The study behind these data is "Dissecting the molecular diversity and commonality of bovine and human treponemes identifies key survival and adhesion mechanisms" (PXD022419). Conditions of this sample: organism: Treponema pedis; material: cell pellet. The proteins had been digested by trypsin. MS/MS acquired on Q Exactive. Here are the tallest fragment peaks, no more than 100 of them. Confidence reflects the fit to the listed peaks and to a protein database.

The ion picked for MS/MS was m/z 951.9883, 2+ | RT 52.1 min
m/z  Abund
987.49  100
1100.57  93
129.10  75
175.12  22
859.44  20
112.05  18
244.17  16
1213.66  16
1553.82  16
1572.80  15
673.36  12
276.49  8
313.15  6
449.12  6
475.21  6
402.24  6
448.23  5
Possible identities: {"SDKGSNTLLGAWAAEVQR": "confident"}
PTMs: none
Molecular formula: C81H131N25O28
Theoretical neutral mass: 1901.9595 Da
Mass error: +1.3 ppm
Share of listed intensity explained: 67%
Bond coverage: 9 of 17
Protein match: 5'-nucleotidase (TPE_0395, S6A2R0)
Location: 396-413
Stretches of unproven order: S1-K3, G4-S5, N6-T7, G10-A11, A13-E15, V16-Q17
Matched peaks: 175.12 y1 | 313.15 b3-H2O | 402.24 y3 | 475.21 b5 | 673.36 y6 | 859.44 y7 | 987.49 y9 | 1100.57 y10 | 1213.66 y11 | 1572.80 y15